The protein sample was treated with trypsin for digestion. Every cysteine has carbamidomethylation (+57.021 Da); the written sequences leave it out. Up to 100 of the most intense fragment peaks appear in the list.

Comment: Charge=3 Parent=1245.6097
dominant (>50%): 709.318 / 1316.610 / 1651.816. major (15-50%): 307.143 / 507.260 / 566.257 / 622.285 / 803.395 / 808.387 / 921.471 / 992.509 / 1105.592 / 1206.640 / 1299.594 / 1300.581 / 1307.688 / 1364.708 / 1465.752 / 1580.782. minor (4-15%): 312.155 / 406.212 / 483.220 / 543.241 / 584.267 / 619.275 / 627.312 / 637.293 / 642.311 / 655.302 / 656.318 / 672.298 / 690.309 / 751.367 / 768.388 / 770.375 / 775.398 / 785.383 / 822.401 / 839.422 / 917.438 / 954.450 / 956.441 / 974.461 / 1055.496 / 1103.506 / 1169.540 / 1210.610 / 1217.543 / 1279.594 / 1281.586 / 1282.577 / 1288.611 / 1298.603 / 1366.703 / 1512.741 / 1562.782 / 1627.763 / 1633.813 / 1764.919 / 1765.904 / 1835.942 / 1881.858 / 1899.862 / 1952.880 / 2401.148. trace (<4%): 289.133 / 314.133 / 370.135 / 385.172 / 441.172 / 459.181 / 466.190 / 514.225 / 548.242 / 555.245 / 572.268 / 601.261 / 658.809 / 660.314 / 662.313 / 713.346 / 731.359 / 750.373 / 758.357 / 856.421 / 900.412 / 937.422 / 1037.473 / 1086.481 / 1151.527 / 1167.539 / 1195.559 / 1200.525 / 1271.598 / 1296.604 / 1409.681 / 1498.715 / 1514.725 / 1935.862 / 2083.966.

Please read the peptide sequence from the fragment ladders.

Neutral precursor mass: 3733.807 Da, from m/z 1245.6097 at charge 3+.

y ladder (C-terminus first), start = water + proton (19.018):
y2 307.143: +288.125 = possibly C(+57.02) + K (order not shown)
y3 406.212: +99.069 = V
y4 507.260: +101.048 = T
y5 622.285: +115.025 = D
y6 709.318: +87.033 = S
y7 808.387: +99.069 = V
y8 921.471: +113.084 = L/I
y9 992.509: +71.038 = A
y10 1105.592: +113.083 = L/I
y11 1206.640: +101.048 = T
y12 1307.688: +101.048 = T
y13 1364.708: +57.020 = G
y14 1465.752: +101.044 = T
y15 1580.782: +115.030 = D
y16 1651.816: +71.034 = A
y17 1764.919: +113.103 = L/I
y18 1835.942: +71.023 = A
MH+ minus the last y ion: 1898.87 = a gap, not read here

In the b series, reading runs from the N-terminus and begins at a proton (1.007):
b? 619.275: +618.268 = a gap, not read here
b? 690.309: +71.034 = A
b? 803.395: +113.086 = L/I
b? 917.438: +114.043 = N
b? 974.461: +57.023 = G
b? 1103.506: +129.045 = E
b? 1217.543: +114.037 = N
b? 1316.610: +99.067 = V
b? 1512.741: +196.131 = possibly P + V (order not shown)
b? 1627.763: +115.022 = D
b? 1899.862: +272.099 = a gap, not read here

Combined: <gap 618.268>ALNGENV<gap 196.131>D<gap 272.099>ALADTGTTLALVSDTV<gap 288.125>. These steps give only the mass of each gap. Each L may be isoleucine.

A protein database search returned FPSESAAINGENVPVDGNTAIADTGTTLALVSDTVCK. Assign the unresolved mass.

618.268 Da is FPSESA, whose residues add up to 618.265.
196.131 Da is PV, whose residues add up to 196.121.
272.099 Da is GNT, whose residues add up to 272.112.
288.125 Da is C[Carbamidomethyl]K, whose residues add up to 288.126.
Calculated mass 3733.799 Da; observed 3733.807 Da.

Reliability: 0.99
Peak labels:
- y2-H2O, 289.133
- y2, 307.143
- int(PVD), 312.155
- int(PSE), 314.133
- y3, 406.212
- int(PVDGN), 483.220
- y4, 507.260
- int(PSESAA), 543.241
- int(PVDGNT), 584.267
- b6-H2O, 601.261
- b6, 619.275
- y5, 622.285
- a7, 662.313
- b7-H2O, 672.298
- b7, 690.309
- y6, 709.318
- a8, 775.398
- b8-H2O, 785.383
- b8, 803.395
- y7, 808.387
- b9-NH3, 900.412
- b9, 917.438
- y8, 921.471
- b10-H2O, 956.441
- b10, 974.461
- y9, 992.509
- b11-NH3, 1086.481
- b11, 1103.506
- y10, 1105.592
- b12-NH3, 1200.525
- y11, 1206.640
- b12, 1217.543
- a13, 1288.611
- b13-H2O, 1298.603
- b13-NH3, 1299.594
- y12, 1307.688
- b13, 1316.610
- y13, 1364.708
- y28^2+, 1409.681
- y14, 1465.752
- b15, 1512.741
- y15-H2O, 1562.782
- y15, 1580.782
- b16, 1627.763
- y16-H2O, 1633.813
- y16, 1651.816
- y17, 1764.919
- y18, 1835.942
- b19-H2O, 1881.858
- b19, 1899.862